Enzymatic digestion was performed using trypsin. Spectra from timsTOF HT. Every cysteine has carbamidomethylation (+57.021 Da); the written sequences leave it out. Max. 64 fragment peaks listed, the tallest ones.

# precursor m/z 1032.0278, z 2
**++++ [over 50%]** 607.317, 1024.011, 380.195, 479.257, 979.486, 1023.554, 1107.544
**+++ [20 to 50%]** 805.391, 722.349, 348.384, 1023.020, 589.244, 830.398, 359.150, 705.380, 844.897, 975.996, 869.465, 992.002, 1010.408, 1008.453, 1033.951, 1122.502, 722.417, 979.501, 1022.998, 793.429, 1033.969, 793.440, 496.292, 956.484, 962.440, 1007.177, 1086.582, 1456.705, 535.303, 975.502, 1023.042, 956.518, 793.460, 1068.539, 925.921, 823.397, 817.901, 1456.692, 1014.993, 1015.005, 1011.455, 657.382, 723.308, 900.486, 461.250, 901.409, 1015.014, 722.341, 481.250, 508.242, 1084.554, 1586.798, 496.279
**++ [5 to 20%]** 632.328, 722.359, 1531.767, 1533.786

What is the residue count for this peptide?
A total of 18 residues.

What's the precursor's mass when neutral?
Result 2062.041 Da; calc: (m/z − 1.00728) × 2.

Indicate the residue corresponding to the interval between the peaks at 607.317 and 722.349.
Between the peaks lies a gap of 115.032, matching aspartate (D), for which the residue mass is 115.027.

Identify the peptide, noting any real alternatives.
LHEVQDTGVQYFITTSPK (confidence 99%)

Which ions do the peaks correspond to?
793.440 -> y7, 956.518 -> y8 +Y, 1084.554 -> y9 +Q, 1456.705 -> y13, 975.502 -> y17(2+), 380.195 -> b3 +LHE, 479.257 -> b4 +V, 607.317 -> b5 +Q, 722.349 -> b6 +D, 823.397 -> b7 +T, 979.486 -> b9 +GV, 1107.544 -> b10 +Q, 461.250 -> b4-H2O, 805.391 -> b7-H2O, 962.440 -> b9-NH3, 1023.020 -> precursor-H2O(2+), 975.996 -> y17(2+)+i

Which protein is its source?
Dihydromethanophenazine:CoB--CoM heterodisulfide reductase subunit D (NEF87_000687, A0ABY6HLL8), residues 340 to 357.

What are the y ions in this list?
y7, y8, y9, y13 and y17.

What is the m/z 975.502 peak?
m/z 975.502 corresponds to y17(2+), i.e. the last 17 residues (HEVQDTGVQYFITTSPK), charge 2+.